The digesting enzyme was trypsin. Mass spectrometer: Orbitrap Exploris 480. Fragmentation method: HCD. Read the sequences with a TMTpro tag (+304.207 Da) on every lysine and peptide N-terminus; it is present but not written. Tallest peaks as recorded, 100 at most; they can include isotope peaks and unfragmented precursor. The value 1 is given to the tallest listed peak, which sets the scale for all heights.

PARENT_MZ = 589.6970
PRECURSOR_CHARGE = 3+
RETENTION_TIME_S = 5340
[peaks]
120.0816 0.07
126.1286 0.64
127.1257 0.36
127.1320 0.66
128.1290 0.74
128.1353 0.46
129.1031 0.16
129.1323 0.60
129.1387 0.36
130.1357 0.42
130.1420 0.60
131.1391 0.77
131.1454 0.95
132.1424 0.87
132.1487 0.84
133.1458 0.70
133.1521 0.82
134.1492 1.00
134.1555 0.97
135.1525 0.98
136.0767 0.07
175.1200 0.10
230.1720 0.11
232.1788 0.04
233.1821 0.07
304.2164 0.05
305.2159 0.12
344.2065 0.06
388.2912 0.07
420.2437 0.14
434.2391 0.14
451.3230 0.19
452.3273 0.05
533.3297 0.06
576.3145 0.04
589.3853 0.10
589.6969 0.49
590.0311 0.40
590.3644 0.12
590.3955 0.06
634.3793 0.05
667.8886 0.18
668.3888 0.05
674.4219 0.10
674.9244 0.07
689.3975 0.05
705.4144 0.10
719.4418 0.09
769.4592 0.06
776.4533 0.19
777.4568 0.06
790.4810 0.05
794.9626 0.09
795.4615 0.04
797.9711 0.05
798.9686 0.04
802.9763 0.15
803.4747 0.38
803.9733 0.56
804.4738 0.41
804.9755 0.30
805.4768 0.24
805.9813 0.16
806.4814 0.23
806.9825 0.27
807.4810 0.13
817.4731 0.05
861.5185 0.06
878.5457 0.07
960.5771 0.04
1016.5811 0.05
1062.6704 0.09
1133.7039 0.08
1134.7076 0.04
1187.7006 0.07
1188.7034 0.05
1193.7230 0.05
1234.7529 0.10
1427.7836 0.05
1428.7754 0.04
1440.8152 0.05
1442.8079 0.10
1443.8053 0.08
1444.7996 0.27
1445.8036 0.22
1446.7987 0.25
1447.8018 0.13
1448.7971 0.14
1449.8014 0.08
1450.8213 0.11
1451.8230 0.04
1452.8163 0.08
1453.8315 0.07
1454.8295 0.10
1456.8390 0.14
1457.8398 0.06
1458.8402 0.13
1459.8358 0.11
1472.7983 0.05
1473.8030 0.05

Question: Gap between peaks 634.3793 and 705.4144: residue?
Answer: A gap of 71.0351 fits alanine (A), residue mass 71.0371.

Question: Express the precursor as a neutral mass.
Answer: It comes to 1766.069 Da, via (m/z − 1.00728) × 3.

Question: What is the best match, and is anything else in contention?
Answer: DITAALAAERK
Match probability: 0.99
Next best: -

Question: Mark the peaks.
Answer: 451.3230 y1 | 304.2164 y2^2+ | 878.5457 y5 | 1062.6704 y7 | 1133.7039 y8 | 1234.7529 y9 | 674.4219 y10^2+ | 420.2437 b1 | 533.3297 b2 | 634.3793 b3 | 705.4144 b4 | 776.4533 b5 | 960.5771 b7 | 719.4418 y3-NH3 | 790.4810 y4-NH3 | 861.5185 y5-NH3 | 589.6969 parent^3+ | 305.2159 intact tag | 126.1286 tag reporter | 127.1257 tag reporter | 127.1320 tag reporter | 128.1290 tag reporter | 128.1353 tag reporter | 129.1323 tag reporter | 129.1387 tag reporter | 130.1357 tag reporter | 130.1420 tag reporter | 131.1391 tag reporter | 131.1454 tag reporter | 132.1424 tag reporter | 132.1487 tag reporter | 133.1458 tag reporter | 133.1521 tag reporter | 134.1492 tag reporter | 134.1555 tag reporter | 135.1525 tag reporter | 452.3273 y1 13C | 590.0311 parent^3+ 13C | 590.3644 parent^3+ 13C2 | 674.9244 y10^2+ 13C | 777.4568 b5 13C | 1134.7076 y8 13C

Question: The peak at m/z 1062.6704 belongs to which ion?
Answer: The signal at m/z 1062.6704 corresponds to y7, namely the last 7 residues (ALAAERK), charge 1+.

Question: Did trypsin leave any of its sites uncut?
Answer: Yes; the enzyme missed 1, after R10.

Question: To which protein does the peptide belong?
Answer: Dynamin-1 (Dnm1, P39053), residues 247 to 257.